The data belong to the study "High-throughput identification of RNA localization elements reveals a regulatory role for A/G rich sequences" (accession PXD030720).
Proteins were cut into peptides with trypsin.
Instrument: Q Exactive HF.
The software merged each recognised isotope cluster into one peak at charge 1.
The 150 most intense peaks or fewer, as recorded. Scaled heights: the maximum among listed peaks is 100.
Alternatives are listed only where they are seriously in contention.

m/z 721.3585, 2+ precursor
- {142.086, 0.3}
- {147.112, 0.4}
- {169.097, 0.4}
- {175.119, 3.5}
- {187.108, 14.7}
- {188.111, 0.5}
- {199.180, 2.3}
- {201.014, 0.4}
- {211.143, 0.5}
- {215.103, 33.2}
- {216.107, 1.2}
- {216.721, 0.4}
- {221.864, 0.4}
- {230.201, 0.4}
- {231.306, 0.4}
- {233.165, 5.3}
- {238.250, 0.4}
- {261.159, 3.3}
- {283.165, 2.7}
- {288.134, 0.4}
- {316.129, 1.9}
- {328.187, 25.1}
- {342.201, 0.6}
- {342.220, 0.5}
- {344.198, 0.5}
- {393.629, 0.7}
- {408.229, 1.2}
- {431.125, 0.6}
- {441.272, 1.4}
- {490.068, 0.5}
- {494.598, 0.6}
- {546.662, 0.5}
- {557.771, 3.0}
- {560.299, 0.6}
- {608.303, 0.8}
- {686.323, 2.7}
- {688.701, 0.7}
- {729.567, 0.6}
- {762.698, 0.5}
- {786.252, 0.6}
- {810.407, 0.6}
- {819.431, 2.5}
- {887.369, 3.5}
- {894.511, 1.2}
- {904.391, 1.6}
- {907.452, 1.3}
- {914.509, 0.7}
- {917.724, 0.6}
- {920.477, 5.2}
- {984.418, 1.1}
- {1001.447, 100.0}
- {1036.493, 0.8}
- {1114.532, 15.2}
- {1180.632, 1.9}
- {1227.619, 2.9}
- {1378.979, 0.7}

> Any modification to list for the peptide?
Yes. Modification entry: dioxidation on W6.

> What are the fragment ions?
1001.447 y7, 215.103 b2, 328.187 b3, 1114.532 y8, 187.108 a2, 887.369 y6-NH3, 175.119 y1, 557.771 y8++, 1227.619 y9, 686.323 y5, 316.129 int(PW[+31.9898]), 904.391 y6, 441.272 b4, 216.107 b2 iso1, 984.418 y7-NH3, 188.111 a2 iso1, 211.143 int(LP), 288.134 int(PW[+31.9898]-CO)

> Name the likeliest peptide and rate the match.
DVLLPW[+31.9898]YNAYR - strong

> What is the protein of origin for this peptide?
Isoleucine--tRNA ligase, cytoplasmic (Iars1, Q8BU30), residues 651 to 661.

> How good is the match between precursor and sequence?
Error in ppm: -0.9 (calculated m/z 721.3592).